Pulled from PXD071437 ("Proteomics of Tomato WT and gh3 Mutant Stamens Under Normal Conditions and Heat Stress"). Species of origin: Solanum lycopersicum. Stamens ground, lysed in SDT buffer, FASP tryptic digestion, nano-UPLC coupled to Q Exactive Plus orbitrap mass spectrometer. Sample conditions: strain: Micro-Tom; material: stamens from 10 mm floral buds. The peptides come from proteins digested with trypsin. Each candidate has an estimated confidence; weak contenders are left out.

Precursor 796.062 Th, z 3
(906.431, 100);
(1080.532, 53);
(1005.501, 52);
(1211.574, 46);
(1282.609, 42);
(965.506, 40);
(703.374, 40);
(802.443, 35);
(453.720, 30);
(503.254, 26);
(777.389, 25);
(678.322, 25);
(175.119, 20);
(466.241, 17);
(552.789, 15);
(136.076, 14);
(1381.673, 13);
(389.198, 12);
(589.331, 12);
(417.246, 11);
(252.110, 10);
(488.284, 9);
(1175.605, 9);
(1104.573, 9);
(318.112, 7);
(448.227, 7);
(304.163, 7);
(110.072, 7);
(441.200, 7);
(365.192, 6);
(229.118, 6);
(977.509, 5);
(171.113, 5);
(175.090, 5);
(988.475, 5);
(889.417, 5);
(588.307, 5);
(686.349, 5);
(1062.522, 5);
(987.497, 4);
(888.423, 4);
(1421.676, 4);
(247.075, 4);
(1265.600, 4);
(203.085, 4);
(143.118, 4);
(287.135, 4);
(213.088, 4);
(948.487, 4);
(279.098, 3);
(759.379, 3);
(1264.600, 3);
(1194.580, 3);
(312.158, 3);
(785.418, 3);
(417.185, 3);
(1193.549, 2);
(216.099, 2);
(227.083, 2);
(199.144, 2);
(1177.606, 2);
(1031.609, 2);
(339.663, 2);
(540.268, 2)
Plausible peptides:
  HNITPDVEVVAMDYVNTALER - very strong
Modified residues: none | Elemental formula: C103H164N28O35S | Share of listed intensity explained: 98% | Bond coverage: 18 of 20 | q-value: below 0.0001 | Organism: Solanum lycopersicum
Matched peaks:
175.119  y1
304.163  y2
417.246  y3
488.284  y4
589.331  y5
703.374  y6
802.443  y7
965.506  y8
1080.532  y9
1211.574  y10
1282.609  y11
1381.673  y12
252.110  b2
365.192  b3
466.241  b4
678.322  b6
339.663  b6^2
777.389  b7
389.198  b7^2
906.431  b8
453.720  b8^2
1005.501  b9
503.254  b9^2
1104.573  b10
552.789  b10^2
1175.605  b11
588.307  b11^2
1421.676  b13
287.135  y2-NH3
686.349  y6-NH3
785.418  y7-NH3
948.487  y8-NH3
1062.522  y9-H2O
1264.600  y11-H2O
448.227  b4-H2O
759.379  b7-H2O
888.423  b8-H2O
987.497  b9-H2O
988.475  b9-NH3
977.509  a9
143.118  internal-VA-CO
171.113  internal-VA
175.090  internal-AM-CO
199.144  internal-VV
203.085  internal-AM
213.088  internal-PD
216.099  internal-NT
229.118  internal-VE
247.075  internal-MD
279.098  internal-DY
312.158  internal-PDV
318.112  internal-AMD
441.200  internal-PDVE
540.268  internal-PDVEV
110.072  imm H
136.076  imm Y
1265.600  y11-H2O+i